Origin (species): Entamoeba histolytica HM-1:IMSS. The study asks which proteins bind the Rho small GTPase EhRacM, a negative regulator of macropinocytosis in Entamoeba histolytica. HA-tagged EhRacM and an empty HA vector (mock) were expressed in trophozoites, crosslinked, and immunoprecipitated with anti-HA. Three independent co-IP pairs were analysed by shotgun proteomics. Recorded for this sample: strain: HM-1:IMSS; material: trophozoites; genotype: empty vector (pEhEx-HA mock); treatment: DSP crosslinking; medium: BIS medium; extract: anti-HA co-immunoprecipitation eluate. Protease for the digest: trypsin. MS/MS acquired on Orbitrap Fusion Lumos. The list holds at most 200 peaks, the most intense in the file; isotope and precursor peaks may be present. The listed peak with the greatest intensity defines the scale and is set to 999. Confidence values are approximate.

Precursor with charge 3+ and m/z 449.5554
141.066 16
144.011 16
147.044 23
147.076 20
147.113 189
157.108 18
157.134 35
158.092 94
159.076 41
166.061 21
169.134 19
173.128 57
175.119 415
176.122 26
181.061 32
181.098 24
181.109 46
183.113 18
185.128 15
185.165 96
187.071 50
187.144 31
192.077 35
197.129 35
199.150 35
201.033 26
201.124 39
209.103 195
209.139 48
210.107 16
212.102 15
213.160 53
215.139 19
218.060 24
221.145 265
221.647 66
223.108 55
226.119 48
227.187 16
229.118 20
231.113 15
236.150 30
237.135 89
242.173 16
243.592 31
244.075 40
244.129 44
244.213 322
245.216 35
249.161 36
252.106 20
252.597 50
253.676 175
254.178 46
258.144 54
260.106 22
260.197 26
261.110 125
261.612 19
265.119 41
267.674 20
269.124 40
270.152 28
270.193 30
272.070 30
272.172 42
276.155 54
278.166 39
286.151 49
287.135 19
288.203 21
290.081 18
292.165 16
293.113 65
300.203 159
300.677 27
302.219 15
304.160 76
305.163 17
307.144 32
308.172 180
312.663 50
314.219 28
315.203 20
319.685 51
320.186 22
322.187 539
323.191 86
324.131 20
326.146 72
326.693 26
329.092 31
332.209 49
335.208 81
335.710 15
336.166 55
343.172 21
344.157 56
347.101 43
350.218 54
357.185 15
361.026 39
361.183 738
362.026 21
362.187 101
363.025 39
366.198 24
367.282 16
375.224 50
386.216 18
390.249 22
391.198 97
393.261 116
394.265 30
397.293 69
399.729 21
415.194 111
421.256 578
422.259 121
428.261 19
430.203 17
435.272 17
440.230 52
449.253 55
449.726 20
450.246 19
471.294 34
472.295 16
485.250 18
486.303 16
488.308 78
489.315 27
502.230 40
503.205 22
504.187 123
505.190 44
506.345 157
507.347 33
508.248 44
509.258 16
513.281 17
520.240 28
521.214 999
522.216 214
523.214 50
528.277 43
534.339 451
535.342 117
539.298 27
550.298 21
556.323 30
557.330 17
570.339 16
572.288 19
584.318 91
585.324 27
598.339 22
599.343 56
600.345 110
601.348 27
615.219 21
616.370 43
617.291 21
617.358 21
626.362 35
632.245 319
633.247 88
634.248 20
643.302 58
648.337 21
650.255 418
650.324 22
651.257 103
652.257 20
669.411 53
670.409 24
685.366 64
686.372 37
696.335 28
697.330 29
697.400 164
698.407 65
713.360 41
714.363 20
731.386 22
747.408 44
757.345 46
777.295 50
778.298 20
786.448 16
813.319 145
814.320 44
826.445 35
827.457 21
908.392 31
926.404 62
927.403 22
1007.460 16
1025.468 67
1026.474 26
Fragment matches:
y1 +R 175.119
y2 +E 304.160
y3 +G 361.183
y3^2 181.098
y4 +C(+57.02) 521.214
y4^2 261.110
y5 +E 650.255
y6 +Y 813.319
y7 +L 926.404
b3 +VAH 308.172
b4 +I 421.256
b5 +L 534.339
b5^2 267.674
b6 +Y 697.400
b7 +E 826.445
y1-H2O 157.108
y1-NH3 158.092
y2-H2O 286.151
y2-NH3 287.135
y3-H2O 343.172
y3-NH3 344.157
y4-H2O 503.205
y4-NH3 504.187
y4-H2O^2 252.106
y4-NH3^2 252.597
y5-H2O 632.245
y7-H2O 908.392
a4 393.261
a5 506.345
a6 669.411
internal GE-CO 159.076
internal AH-CO 181.109
internal GE 187.071
internal AH 209.103
internal C(+57.02)G 218.060
internal YE-CO 265.119
internal EC(+57.02)-H2O 272.070
internal EC(+57.02) 290.081
internal YE 293.113
internal AHI 322.187
internal EC(+57.02)G-H2O 329.092
internal EC(+57.02)G 347.101
internal AHIL 435.272
y1 iso1 176.122
internal AH iso1 210.107
y4^2 iso1 261.612
y2 iso1 305.163
internal AHI iso1 323.191
y3 iso1 362.187
a4 iso1 394.265
b4 iso1 422.259
y4-NH3 iso1 505.190
a5 iso1 507.347
y4 iso1 522.216
b5 iso1 535.342
y5-H2O iso1 633.247
y5-H2O iso2 634.248
y5 iso1 651.257
y5 iso2 652.257
a6 iso1 670.409
b6 iso1 698.407
y6 iso1 814.320
y7 iso1 927.403
Match: VAHILYEC(+57.02)GER
Confidence in the match: 0.99
Also possible: none
Modifications: carbamidomethylation on C8 | Elemental formula: C58H91N17O18S | Calculated monoisotopic mass: 1345.6449 Da | Share of listed intensity explained: 58% | Taxon: Entamoeba histolytica